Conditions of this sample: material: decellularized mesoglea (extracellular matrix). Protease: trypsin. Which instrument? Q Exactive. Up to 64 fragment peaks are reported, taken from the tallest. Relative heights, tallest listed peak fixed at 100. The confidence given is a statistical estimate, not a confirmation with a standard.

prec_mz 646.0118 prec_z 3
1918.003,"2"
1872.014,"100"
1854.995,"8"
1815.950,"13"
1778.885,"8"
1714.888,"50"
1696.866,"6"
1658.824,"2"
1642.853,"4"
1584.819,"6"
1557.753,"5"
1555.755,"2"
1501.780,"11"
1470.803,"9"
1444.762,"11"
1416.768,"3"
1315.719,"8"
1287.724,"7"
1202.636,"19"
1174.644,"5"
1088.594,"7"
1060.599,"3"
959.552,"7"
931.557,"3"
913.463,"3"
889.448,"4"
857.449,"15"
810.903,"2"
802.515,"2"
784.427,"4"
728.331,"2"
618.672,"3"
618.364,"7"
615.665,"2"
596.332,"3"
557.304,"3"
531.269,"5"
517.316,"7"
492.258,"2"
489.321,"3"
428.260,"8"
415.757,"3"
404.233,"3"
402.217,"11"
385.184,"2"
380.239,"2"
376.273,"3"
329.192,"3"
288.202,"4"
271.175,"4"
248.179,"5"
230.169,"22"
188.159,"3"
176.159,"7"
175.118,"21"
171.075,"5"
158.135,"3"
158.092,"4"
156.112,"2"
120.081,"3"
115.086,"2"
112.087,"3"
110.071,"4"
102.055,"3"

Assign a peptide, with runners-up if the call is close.
[TMT6plex]-GDK[TMT6plex]AEENIEGM[Oxidation]IR, probability 99%

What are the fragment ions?
imm(E) = 102.055 | imm(R-NH3) = 112.087 | y1-NH3 = 158.092 | y1 = 175.118 | tag ion = 230.169 | y2-NH3 = 271.175 | y2 = 288.202 | b3²⁺ = 380.239 | b2 = 402.217 | b4²⁺ = 415.757 | y4-CH4SO = 428.260 | y4 = 492.258 | y5-CH4SO = 557.304 | y7-CH4SO = 784.427 | y8-CH4SO = 913.463 | a5 = 931.557 | b5 = 959.552 | a6 = 1060.599 | b6 = 1088.594 | a7 = 1174.644 | b7 = 1202.636 | a8 = 1287.724 | b8 = 1315.719 | a9 = 1416.768 | b9 = 1444.762 | y11-CH4SO = 1470.803 | b10 = 1501.780 | b11-CH4SO = 1584.819

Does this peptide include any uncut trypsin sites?
1 found, after K3.

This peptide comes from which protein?
Uncharacterized protein (NEMVEDRAFT_v1g63023, A7RM94), residues 32 to 44.